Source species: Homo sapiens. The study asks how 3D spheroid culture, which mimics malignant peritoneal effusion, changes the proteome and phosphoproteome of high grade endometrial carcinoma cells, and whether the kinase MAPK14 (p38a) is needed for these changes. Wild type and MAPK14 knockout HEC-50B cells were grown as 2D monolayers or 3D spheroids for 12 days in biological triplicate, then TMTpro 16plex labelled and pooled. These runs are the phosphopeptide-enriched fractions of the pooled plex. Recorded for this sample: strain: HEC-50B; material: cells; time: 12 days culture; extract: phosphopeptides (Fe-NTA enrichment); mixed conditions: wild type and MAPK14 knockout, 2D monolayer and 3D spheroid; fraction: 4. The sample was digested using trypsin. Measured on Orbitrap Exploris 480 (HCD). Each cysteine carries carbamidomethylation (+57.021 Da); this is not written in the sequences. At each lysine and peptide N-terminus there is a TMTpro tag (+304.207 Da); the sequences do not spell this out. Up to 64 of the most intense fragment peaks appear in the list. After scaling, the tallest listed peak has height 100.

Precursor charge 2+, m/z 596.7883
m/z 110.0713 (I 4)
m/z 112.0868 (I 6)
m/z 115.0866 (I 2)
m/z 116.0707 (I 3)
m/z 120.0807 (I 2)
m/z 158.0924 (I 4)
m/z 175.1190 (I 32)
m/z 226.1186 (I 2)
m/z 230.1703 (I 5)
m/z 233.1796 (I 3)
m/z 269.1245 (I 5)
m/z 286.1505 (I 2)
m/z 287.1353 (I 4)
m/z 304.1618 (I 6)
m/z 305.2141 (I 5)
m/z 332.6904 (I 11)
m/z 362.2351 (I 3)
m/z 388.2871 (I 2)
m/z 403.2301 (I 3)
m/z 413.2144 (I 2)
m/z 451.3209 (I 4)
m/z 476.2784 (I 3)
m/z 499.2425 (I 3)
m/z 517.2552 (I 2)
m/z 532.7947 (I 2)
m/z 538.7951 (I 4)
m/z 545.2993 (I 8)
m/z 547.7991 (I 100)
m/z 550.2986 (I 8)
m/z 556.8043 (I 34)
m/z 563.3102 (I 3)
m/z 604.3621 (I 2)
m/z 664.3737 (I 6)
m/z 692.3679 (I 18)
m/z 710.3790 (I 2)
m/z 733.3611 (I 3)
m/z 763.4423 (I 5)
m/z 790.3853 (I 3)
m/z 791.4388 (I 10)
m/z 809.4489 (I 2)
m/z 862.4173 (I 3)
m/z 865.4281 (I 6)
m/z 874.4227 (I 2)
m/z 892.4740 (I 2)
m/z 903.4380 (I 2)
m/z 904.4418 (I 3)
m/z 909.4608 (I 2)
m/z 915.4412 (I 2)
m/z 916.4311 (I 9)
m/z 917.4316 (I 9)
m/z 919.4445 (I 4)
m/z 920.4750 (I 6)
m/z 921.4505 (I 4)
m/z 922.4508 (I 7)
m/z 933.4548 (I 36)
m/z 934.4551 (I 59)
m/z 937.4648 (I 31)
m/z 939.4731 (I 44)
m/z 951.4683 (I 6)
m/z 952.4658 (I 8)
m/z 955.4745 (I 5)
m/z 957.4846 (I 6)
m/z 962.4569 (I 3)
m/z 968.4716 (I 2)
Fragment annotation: 175.1190 y1, 304.1618 y2, 403.2301 y3, 550.2986 y4, 362.2351 b1, 476.2784 b3, 158.0924 y1-NH3, 286.1505 y2-H2O, 287.1353 y2-NH3, 733.3611 y7-H3PO4, 545.2993 b4-H3PO4, 692.3679 b5-H3PO4, 791.4388 b6-H3PO4, 920.4750 b7-H3PO4, 547.7991 parent-H3PO4++, 112.0868 imm(R-NH3), 120.0807 imm(F), 305.2141 cleaved tag
Sequence: GGGS[Phospho]FVER
Confidence: 99%
Elemental formula: C42[13C]7H79N12[15N]2O18P
Calculated mass: 1191.5610 Da
Intensity explained: 38%
Backbone bonds with an ion: 6 of 7
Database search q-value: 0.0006
From protein: SH3KBP1-binding protein 1 (SHKBP1, Q8TBC3)
Observed mass: 1191.562 Da
Residues whose order the peaks leave open: none